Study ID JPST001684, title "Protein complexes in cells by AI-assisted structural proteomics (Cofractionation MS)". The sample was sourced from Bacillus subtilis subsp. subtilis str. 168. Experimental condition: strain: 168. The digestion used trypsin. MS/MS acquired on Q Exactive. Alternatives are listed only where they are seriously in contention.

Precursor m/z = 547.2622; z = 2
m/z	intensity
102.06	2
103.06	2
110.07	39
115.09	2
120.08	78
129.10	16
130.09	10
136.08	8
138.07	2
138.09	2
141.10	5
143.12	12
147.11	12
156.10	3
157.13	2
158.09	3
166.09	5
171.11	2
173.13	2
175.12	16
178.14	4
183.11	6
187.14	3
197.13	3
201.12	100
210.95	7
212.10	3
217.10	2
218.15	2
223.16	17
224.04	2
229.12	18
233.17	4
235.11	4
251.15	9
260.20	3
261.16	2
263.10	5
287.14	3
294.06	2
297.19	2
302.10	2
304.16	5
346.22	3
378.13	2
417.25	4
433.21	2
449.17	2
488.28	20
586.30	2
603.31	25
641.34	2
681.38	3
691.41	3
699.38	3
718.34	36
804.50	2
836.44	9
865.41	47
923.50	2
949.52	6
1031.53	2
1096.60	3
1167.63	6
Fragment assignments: 175.12 -> y1, 304.16 -> y2, 417.25 -> y3, 488.28 -> y4, 603.31 -> y5, 718.34 -> y6, 865.41 -> y7, 433.21 -> y7 2+, 229.12 -> b2, 158.09 -> y1-NH3, 287.14 -> y2-NH3, 201.12 -> a2, 233.17 -> internal-LF-CO, 235.11 -> internal-FD-CO, 261.16 -> internal-LF, 263.10 -> internal-FD, 302.10 -> internal-DDA, 378.13 -> internal-FDD, 449.17 -> internal-FDDA, 102.06 -> imm(E), 120.08 -> imm(F)
Candidate peptides: {"DLFDDAIER": 0.99}
Precursor mass error: +1.0 ppm
Protein match: Putative aldehyde dehydrogenase AldX (aldX, P46329)
Protein positions: 302-310
Observed mass: 1092.510 Da